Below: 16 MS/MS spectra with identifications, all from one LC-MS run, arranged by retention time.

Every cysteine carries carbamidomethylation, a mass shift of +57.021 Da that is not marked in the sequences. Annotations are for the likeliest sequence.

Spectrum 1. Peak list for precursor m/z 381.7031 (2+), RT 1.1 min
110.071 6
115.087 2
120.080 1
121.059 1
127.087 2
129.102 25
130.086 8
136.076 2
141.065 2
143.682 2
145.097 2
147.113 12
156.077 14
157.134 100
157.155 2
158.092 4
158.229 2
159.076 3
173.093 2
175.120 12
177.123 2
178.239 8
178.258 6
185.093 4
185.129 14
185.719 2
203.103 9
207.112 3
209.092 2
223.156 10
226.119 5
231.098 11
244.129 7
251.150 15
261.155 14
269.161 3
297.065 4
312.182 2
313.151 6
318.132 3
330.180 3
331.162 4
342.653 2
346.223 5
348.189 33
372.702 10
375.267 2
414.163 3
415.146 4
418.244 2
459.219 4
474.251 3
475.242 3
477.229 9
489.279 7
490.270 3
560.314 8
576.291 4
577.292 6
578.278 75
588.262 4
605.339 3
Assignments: 147.11 -> y1, 261.16 -> y2, 348.19 -> y3, 477.23 -> y4, 578.28 -> y5, 185.13 -> b2, 129.10 -> y1-H2O, 130.09 -> y1-NH3, 244.13 -> y2-NH3, 330.18 -> y3-H2O, 331.16 -> y3-NH3, 459.22 -> y4-H2O, 157.13 -> a2, 372.70 -> p-H2O++, 203.10 -> internal-TE-CO, 231.10 -> internal-TE, 318.13 -> internal-TES
Proposed sequence: AITESNK (confident, 99%)
Modified residues: none | Elemental formula: C31H55N9O13 | Order taken from the database: A1-I2

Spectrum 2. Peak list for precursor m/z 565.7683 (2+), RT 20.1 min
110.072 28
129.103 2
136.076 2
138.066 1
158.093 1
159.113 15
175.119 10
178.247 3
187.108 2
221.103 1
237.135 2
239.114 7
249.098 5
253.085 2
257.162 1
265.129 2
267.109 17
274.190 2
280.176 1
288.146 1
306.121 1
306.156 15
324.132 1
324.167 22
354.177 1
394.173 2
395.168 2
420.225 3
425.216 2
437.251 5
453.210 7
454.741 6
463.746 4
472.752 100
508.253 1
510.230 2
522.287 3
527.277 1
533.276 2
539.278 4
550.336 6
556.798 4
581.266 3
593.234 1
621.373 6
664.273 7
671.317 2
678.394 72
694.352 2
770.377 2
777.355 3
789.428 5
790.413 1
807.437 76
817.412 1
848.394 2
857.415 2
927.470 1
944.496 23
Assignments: 175.12 -> y1, 593.23 -> y4, 664.27 -> y5, 777.36 -> y6, 848.39 -> y7, 354.18 -> b5, 265.13 -> b4-H2O, 158.09 -> a3
Proposed sequence: AGGPAIAEECR (fairly confident, 90%)
Modified residues: only the fixed ones | Elemental formula: C45H75N15O17S | Order taken from the database: A1-P4, E8-C10

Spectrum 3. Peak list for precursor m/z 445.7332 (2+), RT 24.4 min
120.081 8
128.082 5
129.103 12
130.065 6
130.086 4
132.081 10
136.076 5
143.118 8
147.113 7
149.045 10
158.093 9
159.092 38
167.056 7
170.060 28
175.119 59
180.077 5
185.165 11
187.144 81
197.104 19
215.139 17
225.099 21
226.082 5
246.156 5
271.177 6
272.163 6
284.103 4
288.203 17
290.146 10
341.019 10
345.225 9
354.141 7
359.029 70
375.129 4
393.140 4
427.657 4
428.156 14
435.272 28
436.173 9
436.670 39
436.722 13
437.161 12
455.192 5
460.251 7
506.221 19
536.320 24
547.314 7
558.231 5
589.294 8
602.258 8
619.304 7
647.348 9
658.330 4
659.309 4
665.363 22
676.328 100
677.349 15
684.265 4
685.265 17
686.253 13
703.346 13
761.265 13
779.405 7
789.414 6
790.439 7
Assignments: 175.12 -> y1, 290.15 -> y2, 506.22 -> y4, 619.30 -> y5, 676.33 -> y6, 789.41 -> y7, 215.14 -> b2, 272.16 -> b3, 158.09 -> y1-NH3, 187.14 -> a2
Proposed sequence: TLGISEDR (confident, 99%)
Modified residues: none | Elemental formula: C36H63N11O15 | Order taken from the database: S5-E6

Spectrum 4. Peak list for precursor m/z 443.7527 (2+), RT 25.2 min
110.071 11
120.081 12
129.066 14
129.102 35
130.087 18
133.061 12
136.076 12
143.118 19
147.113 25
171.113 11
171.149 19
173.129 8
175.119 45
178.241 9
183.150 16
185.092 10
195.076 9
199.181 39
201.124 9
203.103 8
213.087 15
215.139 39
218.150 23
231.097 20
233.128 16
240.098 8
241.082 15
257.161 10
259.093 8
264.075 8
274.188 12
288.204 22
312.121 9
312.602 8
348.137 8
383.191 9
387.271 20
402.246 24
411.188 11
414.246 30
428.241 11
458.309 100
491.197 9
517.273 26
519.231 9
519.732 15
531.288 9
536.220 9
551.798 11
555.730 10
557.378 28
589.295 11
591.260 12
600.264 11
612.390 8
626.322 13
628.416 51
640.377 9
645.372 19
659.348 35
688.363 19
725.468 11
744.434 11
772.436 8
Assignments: 175.12 -> y1, 274.19 -> y2, 387.27 -> y3, 458.31 -> y4, 557.38 -> y5, 628.42 -> y6, 259.09 -> b2, 257.16 -> y2-NH3, 241.08 -> b2-H2O, 312.12 -> b3-H2O, 411.19 -> b4-H2O, 231.10 -> a2
Proposed sequence: EEAVAIVR (confident, 99%)
Modified residues: none | Elemental formula: C38H67N11O13 | Order taken from the database: none

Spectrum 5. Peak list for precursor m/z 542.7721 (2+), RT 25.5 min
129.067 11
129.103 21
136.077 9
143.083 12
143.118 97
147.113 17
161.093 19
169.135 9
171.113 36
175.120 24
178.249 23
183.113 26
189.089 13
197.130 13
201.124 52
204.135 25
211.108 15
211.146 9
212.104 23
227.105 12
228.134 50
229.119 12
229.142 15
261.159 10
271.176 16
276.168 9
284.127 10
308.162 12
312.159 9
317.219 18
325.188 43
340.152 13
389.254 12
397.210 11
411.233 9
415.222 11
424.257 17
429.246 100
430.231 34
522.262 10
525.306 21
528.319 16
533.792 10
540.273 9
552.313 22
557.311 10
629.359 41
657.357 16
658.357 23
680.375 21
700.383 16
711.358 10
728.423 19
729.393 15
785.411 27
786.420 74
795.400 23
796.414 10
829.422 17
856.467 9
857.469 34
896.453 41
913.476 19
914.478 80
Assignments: 175.12 -> y1, 276.17 -> y2, 389.25 -> y3, 552.31 -> y4, 680.38 -> y5, 795.40 -> y6, 896.45 -> y7, 189.09 -> b2, 161.09 -> a2, 136.08 -> imm(Y)
Proposed sequence: TSTDQYLTR (fairly confident, 90%)
Modified residues: none | Elemental formula: C45H73N13O18 | Order taken from the database: T1-S2
Apparently also in the isolation window: GLGAGANPEIGK (2+, m/z 542.29): 147.11 -> y1, 171.11 -> b2, 204.14 -> y2, 228.13 -> b3, 317.22 -> y3, 657.36 -> y6, 913.48 -> y10

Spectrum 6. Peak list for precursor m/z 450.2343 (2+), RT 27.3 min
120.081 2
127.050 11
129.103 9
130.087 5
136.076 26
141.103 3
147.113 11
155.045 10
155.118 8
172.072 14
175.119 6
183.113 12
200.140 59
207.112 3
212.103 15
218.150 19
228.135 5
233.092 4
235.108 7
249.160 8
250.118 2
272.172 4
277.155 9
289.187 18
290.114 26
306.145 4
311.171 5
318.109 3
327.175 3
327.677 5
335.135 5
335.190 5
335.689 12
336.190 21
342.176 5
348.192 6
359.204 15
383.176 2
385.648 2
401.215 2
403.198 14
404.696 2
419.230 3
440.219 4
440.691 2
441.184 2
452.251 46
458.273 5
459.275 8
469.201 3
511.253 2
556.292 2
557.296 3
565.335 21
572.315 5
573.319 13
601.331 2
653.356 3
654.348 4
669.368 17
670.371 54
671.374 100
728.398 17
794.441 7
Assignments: 147.11 -> y1, 218.15 -> y2, 289.19 -> y3, 452.25 -> y4, 565.34 -> y5, 728.40 -> y6, 172.07 -> b2, 335.14 -> b3, 129.10 -> y1-H2O, 130.09 -> y1-NH3, 200.14 -> y2-H2O, 155.05 -> b2-NH3, 318.11 -> b3-NH3, 306.15 -> internal-YAA, 348.19 -> internal-LYA, 419.23 -> internal-LYAA, 440.22 -> internal-YLY, 511.25 -> internal-YLYA, 136.08 -> imm(Y)
Proposed sequence: GNYLYAAK (fairly confident, 90%)
Modified residues: none | Elemental formula: C42H62N10O12 | Order taken from the database: G1-N2
Apparently also in the isolation window: NLPNVPSR (2+, m/z 448.75): 175.12 -> y1, 228.14 -> b2, 359.20 -> y3, 458.27 -> y4, 572.32 -> y5, 669.37 -> y6

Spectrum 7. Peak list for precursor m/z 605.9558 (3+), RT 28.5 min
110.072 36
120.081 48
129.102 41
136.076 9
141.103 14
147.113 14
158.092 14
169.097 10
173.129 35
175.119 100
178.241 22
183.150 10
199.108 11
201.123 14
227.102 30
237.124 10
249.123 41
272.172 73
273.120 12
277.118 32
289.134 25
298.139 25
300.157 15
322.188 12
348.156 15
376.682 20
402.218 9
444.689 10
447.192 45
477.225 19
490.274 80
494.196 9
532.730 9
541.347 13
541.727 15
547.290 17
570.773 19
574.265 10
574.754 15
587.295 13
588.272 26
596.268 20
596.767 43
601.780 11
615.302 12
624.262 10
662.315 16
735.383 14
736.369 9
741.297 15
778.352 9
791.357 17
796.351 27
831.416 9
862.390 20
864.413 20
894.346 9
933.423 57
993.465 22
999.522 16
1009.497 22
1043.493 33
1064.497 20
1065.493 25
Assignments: 175.12 -> y1, 322.19 -> y2, 735.38 -> y6, 864.41 -> y7, 993.47 -> y8, 1064.50 -> y9, 615.30 -> b5, 376.68 -> b6++, 158.09 -> y1-NH3, 532.73 -> b9-NH3++, 596.77 -> b10-H2O++, 110.07 -> imm(H), 120.08 -> imm(F), 1065.49 -> y9 isotope
Proposed sequence: KEEVEHAEEEGVQFR (confident, 99%)
Modified residues: none | Elemental formula: C77H118N22O29 | Order taken from the database: K1-E5, E10-Q13
Apparently also in the isolation window: FEAAEDVSGER (2+, m/z 605.27): 277.12 -> b2, 348.16 -> b3, 662.32 -> y6, 791.36 -> y7, 862.39 -> y8, 933.42 -> y9

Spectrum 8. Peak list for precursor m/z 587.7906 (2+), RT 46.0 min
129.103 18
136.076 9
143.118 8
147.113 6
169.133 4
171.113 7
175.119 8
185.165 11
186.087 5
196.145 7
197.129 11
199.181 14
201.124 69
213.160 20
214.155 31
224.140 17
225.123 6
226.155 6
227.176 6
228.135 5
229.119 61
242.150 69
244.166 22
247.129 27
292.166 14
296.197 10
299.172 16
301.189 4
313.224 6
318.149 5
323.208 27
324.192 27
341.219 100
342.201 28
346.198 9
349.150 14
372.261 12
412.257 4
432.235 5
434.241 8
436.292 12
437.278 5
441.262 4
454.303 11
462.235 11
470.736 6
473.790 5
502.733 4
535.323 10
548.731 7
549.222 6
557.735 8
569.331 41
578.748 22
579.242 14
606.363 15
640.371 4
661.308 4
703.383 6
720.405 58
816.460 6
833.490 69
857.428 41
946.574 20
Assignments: 175.12 -> y1, 432.24 -> y3, 661.31 -> y5, 857.43 -> y7, 502.73 -> y8++, 171.11 -> b2, 318.15 -> b3, 470.74 -> y8-CH4SO++, 143.12 -> a2
Proposed sequence: GIM(+15.99)PVNDAWR (fairly confident, 90%)
Modified residues: oxidation on M3 | Elemental formula: C51H79N15O15S | Order taken from the database: G1-I2, P4-V5, N6-D7, A8-W9
Apparently also in the isolation window: DLIINAYKPK (2+, m/z 587.84): 147.11 -> y1, 229.12 -> b2, 244.17 -> y2, 342.20 -> b3, 372.26 -> y3, 535.32 -> y4, 569.33 -> b5, 606.36 -> y5, 640.37 -> b6, 720.41 -> y6, 833.49 -> y7, 946.57 -> y8

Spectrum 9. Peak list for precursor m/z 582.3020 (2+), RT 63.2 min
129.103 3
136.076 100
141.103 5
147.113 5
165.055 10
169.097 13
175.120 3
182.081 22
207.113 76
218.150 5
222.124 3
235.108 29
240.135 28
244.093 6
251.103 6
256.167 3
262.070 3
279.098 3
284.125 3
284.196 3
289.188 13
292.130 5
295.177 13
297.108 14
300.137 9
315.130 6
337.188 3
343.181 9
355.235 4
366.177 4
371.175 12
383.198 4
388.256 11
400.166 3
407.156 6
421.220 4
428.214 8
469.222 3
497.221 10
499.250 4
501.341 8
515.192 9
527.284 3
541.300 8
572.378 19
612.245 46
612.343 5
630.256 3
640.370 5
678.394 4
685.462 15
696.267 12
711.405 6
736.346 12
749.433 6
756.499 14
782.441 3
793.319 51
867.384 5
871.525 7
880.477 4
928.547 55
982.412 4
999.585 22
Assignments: 175.12 -> y1, 678.39 -> y6, 749.43 -> y7, 880.48 -> y8, 284.13 -> b3, 295.18 -> y5-H2O++
Proposed sequence: GPEMAAVVFSR (fairly confident, 90%)
Modified residues: none | Elemental formula: C51H82N14O15S | Order taken from the database: G1-E3, A6-S10
Apparently also in the isolation window: YAGDALALVAAK (2+, m/z 581.83): 147.11 -> y1, 218.15 -> y2, 235.11 -> b2, 289.19 -> y3, 292.13 -> b3, 388.26 -> y4, 407.16 -> b4, 501.34 -> y5, 572.38 -> y6, 685.46 -> y7, 756.50 -> y8, 871.53 -> y9, 928.55 -> y10, 999.59 -> y11

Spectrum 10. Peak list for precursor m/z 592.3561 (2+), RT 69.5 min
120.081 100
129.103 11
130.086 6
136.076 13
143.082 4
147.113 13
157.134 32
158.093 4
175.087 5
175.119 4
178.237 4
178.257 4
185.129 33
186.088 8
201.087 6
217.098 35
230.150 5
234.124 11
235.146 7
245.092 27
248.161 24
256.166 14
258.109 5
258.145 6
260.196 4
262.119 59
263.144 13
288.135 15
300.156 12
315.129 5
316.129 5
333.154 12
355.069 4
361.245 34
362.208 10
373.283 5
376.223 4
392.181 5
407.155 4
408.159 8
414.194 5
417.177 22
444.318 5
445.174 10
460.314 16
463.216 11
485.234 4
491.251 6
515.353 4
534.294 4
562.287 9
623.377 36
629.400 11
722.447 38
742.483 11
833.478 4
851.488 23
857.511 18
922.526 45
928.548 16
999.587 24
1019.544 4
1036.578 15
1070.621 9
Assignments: 147.11 -> y1, 260.20 -> y2, 373.28 -> y3, 444.32 -> y4, 515.35 -> y5, 629.40 -> y6, 742.48 -> y7, 857.51 -> y8, 928.55 -> y9, 999.59 -> y10, 1070.62 -> y11, 185.13 -> b2, 256.17 -> b3, 129.10 -> y1-H2O, 130.09 -> y1-NH3, 157.13 -> a2, 258.11 -> internal-AAD, 300.16 -> internal-ADL
Proposed sequence: LAAADLNAALLK (confident, 99%)
Modified residues: none | Elemental formula: C53H94N14O16 | Order taken from the database: none
Apparently also in the isolation window: FNAEVYVLTK (2+, m/z 592.32): 248.16 -> y2, 262.12 -> b2, 333.15 -> b3, 361.25 -> y3, 460.31 -> y4, 623.38 -> y5, 722.45 -> y6, 851.49 -> y7, 922.53 -> y8

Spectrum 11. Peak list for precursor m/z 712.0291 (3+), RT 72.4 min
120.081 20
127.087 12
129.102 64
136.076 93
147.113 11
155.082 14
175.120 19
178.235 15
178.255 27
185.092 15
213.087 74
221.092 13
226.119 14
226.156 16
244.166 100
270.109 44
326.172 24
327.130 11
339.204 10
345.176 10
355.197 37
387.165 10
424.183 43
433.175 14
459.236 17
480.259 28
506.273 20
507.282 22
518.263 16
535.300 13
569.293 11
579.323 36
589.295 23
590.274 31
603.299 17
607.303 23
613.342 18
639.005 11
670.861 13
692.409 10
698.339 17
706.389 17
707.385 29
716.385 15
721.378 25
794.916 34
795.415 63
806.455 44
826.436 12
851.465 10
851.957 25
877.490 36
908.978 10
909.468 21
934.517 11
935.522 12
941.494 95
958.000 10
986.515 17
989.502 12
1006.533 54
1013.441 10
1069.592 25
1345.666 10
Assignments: 147.11 -> y1, 244.17 -> y2, 603.30 -> y5, 716.39 -> y6, 941.49 -> y8, 1069.59 -> y9, 535.30 -> y9++, 613.34 -> y11++, 670.86 -> y12++, 721.38 -> y13++, 794.92 -> y14++, 851.47 -> y15++, 908.98 -> y16++, 221.09 -> b2, 433.18 -> b4, 129.10 -> y1-H2O, 226.16 -> y2-H2O, 355.20 -> y3-H2O, 826.44 -> y7-H2O, 270.11 -> internal-GPD, 326.17 -> internal-PDI, 339.20 -> internal-PQL, 569.29 -> internal-PQLTE, 698.34 -> internal-PQLTEE, 120.08 -> imm(F), 136.08 -> imm(Y), 795.42 -> y14++ isotope
Proposed sequence: YGPDIFTDGVKPQLTEEPK (confident, 99%)
Modified residues: none | Elemental formula: C97H148N22O32 | Order taken from the database: Y1-G2, G9-V10, P12-Q13, T15-E17

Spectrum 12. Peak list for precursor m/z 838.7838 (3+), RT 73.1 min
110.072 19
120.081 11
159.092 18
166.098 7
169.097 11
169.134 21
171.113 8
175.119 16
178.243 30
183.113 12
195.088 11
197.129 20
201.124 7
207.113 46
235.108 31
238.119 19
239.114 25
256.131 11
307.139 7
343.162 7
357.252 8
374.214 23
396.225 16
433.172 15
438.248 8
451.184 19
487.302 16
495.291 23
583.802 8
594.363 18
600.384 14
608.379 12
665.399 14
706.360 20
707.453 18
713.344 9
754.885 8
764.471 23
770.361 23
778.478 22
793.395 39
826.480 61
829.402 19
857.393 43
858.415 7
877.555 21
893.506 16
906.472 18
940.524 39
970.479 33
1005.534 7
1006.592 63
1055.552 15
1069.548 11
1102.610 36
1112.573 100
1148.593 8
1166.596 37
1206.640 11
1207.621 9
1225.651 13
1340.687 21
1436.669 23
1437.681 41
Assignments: 438.25 -> y4, 713.34 -> y7, 770.36 -> y8, 857.39 -> y9, 970.48 -> y10, 1069.55 -> y11, 1166.60 -> y12, 583.80 -> y12++, 1340.69 -> y14, 706.36 -> y15++, 754.89 -> y16++, 608.38 -> b6, 707.45 -> b7, 778.48 -> b8, 877.56 -> b9, 1006.59 -> b10, 793.40 -> y9-CH4SO, 1102.61 -> y12-CH4SO, 1148.59 -> y12-H2O, 238.12 -> internal-PAS-H2O, 256.13 -> internal-PAS, 343.16 -> internal-PASS, 396.23 -> internal-PGLQ, 495.29 -> internal-PGLQV, 594.36 -> internal-PGLQVV, 110.07 -> imm(H)
Proposed sequence: IPGLQVVAVEPASSPVLSGGM(+15.99)AGPHK (confident, 98%)
Modified residues: oxidation on M21 | Elemental formula: C111H184N30O34S | Order taken from the database: I1-V6, G20-A22, G23-K26
Apparently also in the isolation window: SFTDIGDNPELIQAR (2+, m/z 838.42): 175.12 -> y1, 235.11 -> b2, 374.21 -> y3, 451.18 -> b4, 487.30 -> y4, 600.38 -> y5, 826.48 -> y7, 940.52 -> y8, 1055.55 -> y9, 1112.57 -> y10, 1225.65 -> y11

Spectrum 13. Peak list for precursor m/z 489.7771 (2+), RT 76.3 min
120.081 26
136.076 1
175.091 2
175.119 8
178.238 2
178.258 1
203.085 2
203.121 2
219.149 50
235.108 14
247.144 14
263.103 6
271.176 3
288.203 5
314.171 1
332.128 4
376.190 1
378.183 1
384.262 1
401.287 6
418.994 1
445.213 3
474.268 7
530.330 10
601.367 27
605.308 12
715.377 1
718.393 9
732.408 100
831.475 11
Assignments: 175.12 -> y1, 288.20 -> y2, 401.29 -> y3, 530.33 -> y4, 601.37 -> y5, 732.41 -> y6, 831.48 -> y7, 247.14 -> b2, 378.18 -> b3, 271.18 -> y2-NH3, 384.26 -> y3-NH3, 715.38 -> y6-NH3, 219.15 -> a2, 175.09 -> internal-MA-CO, 203.09 -> internal-MA, 314.17 -> internal-AEL, 332.13 -> internal-MAE, 445.21 -> internal-MAEL, 120.08 -> imm(F)
Proposed sequence: FVMAELIR (confident, 99%)
Modified residues: none | Elemental formula: C45H75N11O11S | Order taken from the database: none

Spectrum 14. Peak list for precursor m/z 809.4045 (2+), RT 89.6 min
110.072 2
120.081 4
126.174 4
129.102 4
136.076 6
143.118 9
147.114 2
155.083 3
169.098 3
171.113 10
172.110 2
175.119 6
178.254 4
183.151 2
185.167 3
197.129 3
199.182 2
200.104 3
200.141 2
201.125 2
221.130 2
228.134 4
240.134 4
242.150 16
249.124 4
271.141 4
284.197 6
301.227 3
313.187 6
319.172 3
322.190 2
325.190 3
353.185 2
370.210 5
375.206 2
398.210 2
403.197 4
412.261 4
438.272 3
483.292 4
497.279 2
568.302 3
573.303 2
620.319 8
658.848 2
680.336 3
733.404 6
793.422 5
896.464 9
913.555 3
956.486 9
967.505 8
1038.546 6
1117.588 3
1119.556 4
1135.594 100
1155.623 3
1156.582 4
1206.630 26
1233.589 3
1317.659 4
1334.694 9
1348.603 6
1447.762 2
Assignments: 175.12 -> y1, 680.34 -> y5, 793.42 -> y6, 956.49 -> y7, 1119.56 -> y8, 1233.59 -> y9, 171.11 -> b2, 143.12 -> a2, 136.08 -> imm(Y)
Proposed sequence: GLVDNYYLENYVR (fairly confident, 90%)
Modified residues: none | Elemental formula: C74H108N18O23 | Order taken from the database: G1-L2, V3-D4, E9-V12
Apparently also in the isolation window: AVIQAPAAYIGMIGSR (2+, m/z 809.44): 284.20 -> b3, 319.17 -> y3, 483.29 -> b5, 620.32 -> y6, 733.40 -> y7, 896.46 -> y8, 967.51 -> y9, 1038.55 -> y10, 1135.59 -> y11, 1206.63 -> y12, 1334.69 -> y13

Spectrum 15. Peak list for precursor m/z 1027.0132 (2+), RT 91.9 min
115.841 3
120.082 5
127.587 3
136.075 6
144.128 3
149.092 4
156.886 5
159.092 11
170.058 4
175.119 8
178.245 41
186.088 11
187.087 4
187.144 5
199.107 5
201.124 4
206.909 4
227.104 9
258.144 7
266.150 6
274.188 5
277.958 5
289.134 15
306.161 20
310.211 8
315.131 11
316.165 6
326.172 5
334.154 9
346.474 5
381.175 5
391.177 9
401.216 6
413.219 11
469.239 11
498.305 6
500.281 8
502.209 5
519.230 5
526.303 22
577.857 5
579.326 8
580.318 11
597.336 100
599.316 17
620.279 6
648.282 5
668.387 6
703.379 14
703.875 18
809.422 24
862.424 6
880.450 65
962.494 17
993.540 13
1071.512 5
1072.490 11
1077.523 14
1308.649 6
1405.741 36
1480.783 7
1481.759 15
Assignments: 500.28 -> y4, 597.34 -> y5, 880.45 -> y8, 993.54 -> y9, 1405.74 -> y13, 703.38 -> y13++, 334.15 -> b2, 391.18 -> b3, 519.23 -> b4, 648.28 -> b5, 258.14 -> y2-NH3, 580.32 -> y5-NH3, 502.21 -> b4-NH3, 306.16 -> a2, 620.28 -> a5, 186.09 -> internal-GQ, 199.11 -> internal-EP-CO, 227.10 -> internal-EP, 266.15 -> internal-PPA, 315.13 -> internal-GQE, 316.17 -> internal-PAF, 381.18 -> internal-PGEP, 413.22 -> internal-PPAF, 526.30 -> internal-PPAFL, 120.08 -> imm(F), 159.09 -> imm(W), 703.88 -> y13++ isotope
Proposed sequence: WFGQEPPAFLPGEPPQQK (fairly confident, 90%)
Modified residues: none | Elemental formula: C98H137N23O26 | Order taken from the database: W1-F2, P6-F9, P11-E13, P15-K18

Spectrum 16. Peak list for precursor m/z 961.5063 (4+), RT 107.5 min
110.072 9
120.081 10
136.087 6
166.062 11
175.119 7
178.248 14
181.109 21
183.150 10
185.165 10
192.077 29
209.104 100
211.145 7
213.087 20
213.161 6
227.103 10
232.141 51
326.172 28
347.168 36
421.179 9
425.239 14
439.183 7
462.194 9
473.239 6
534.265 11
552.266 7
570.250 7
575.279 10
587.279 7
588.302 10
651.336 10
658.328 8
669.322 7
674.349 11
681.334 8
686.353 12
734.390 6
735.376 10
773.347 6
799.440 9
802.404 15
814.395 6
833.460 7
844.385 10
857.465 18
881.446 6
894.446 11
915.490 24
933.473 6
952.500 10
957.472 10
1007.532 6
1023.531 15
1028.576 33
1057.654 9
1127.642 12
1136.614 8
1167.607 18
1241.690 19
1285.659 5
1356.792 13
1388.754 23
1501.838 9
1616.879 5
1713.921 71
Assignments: 658.33 -> y5, 773.35 -> y6, 844.39 -> y7, 957.47 -> y8, 1167.61 -> y10, 213.16 -> b2, 881.45 -> b8, 952.50 -> b9, 1023.53 -> b10, 1136.61 -> b11, 802.40 -> b22+++, 185.17 -> a2, 110.07 -> imm(H), 120.08 -> imm(F)
Proposed sequence: VLTMDLHAAAIQGFFDIPVDHLTAVPILADYFNSK (fairly confident, 90%)
Modified residues: none | Elemental formula: C179H272N42O50S | Order taken from the database: V1-L2, T3-A8, Q12-L22, T23-V25, P26-I27, Y31-K35
Apparently also in the isolation window: AHPDIFNVLLQVLDDGR (2+, m/z 961.52): 175.12 -> y1, 209.10 -> b2, 232.14 -> y2, 347.17 -> y3, 462.19 -> y4, 534.27 -> b5, 575.28 -> y5, 674.35 -> y6, 681.33 -> b6, 894.45 -> b8, 915.49 -> y8, 1007.53 -> b9, 1028.58 -> y9, 1127.64 -> y10, 1241.69 -> y11, 1388.75 -> y12, 1501.84 -> y13, 1713.92 -> y15

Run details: The sample was sourced from Moorella thermoacetica ATCC 39073. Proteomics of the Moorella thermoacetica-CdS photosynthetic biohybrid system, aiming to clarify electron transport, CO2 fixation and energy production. Recorded for this sample: strain: ATCC 39073. Protease used: trypsin. For these measurements the instrument was Orbitrap Fusion Lumos and fragmentation was done by HCD.